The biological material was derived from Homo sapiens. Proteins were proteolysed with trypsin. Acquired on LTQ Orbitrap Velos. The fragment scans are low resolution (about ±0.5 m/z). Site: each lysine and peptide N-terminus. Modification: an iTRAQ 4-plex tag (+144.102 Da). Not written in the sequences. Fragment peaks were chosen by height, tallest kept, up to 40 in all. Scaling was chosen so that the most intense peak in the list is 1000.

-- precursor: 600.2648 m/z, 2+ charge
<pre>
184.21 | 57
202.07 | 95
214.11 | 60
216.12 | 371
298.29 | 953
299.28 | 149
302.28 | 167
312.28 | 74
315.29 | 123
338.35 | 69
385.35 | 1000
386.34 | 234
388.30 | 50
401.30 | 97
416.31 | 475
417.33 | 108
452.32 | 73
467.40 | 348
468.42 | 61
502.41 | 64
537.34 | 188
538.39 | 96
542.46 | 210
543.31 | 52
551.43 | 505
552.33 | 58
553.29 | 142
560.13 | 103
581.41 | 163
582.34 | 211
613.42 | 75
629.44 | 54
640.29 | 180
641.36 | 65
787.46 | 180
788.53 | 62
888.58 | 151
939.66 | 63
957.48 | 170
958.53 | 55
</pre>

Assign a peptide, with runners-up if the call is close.
S[Phospho]TFSTNYR
Certainty: 0.98

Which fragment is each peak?
y_2 (338.35) | y_3 (452.32) | y_4 (553.29) | y_5 (640.29) | y_6 (787.46) | y_7 (888.58) | b_3 (560.13) | b_2-H3PO4 (315.29) | b_4-H2O (629.44) | a_2 (385.35) | prec-H3PO4^2 (551.43) | y_5 isotope (641.36) | y_6 isotope (788.53)